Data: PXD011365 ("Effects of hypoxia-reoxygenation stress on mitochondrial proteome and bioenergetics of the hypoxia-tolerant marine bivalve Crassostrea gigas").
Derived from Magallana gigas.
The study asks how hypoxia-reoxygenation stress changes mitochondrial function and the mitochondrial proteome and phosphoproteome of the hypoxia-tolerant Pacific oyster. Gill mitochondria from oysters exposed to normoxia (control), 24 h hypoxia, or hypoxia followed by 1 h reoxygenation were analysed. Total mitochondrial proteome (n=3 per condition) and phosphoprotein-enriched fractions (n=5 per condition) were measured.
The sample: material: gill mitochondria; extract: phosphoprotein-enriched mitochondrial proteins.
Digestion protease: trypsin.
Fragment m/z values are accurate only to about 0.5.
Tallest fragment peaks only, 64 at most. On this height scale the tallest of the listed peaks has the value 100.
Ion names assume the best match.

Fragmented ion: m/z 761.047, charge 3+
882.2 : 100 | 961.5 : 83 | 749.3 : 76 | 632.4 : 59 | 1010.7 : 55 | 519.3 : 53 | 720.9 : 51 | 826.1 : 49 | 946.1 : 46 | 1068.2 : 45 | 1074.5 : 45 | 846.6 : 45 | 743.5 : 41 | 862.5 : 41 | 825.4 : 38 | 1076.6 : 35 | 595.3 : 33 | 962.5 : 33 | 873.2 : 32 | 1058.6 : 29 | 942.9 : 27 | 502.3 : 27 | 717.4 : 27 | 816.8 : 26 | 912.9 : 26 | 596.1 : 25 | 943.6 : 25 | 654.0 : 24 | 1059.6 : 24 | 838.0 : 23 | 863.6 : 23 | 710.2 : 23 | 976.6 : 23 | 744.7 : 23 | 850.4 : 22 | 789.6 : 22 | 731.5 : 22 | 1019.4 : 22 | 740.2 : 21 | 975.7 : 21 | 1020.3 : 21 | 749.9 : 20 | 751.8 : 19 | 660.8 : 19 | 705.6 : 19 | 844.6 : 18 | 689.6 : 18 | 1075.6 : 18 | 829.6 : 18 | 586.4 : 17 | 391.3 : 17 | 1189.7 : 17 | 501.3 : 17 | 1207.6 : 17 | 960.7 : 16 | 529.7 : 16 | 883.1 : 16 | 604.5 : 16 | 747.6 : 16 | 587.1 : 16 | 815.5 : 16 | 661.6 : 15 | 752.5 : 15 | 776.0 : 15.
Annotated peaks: 391.3 y3 +EDK, 519.3 y4 +Q, 632.4 y5 +L, 731.5 y6 +V, 846.6 y7 +D, 961.5 y8 +D, 1074.5 y9 +L, 654.0 y11²⁺ +TM, 586.4 b5, 749.3 b6 +Y, 862.5 b7 +I, 975.7 b8 +L, 1076.6 b9 +T, 1207.6 b10 +M, 604.5 b10²⁺, 776.0 b13²⁺ +LDD, 825.4 b14²⁺ +V, 882.2 b15²⁺ +L, 946.1 b16²⁺ +Q, 1010.7 b17²⁺ +E, 1068.2 b18²⁺ +D, 501.3 y4-H2O, 502.3 y4-NH3, 1058.6 b9-H2O, 1189.7 b10-H2O, 873.2 b15-H2O²⁺, 863.6 b7+i, 962.5 y8+i, 1059.6 b9-H2O+i, 1075.6 y9+i
Matches:
1. DQTLQYILTMLDDVLQEDK | almost certain
Chemical formula: C99H161N23O36S
Monoisotopic mass: 2280.1195 Da
Intensity explained: 58%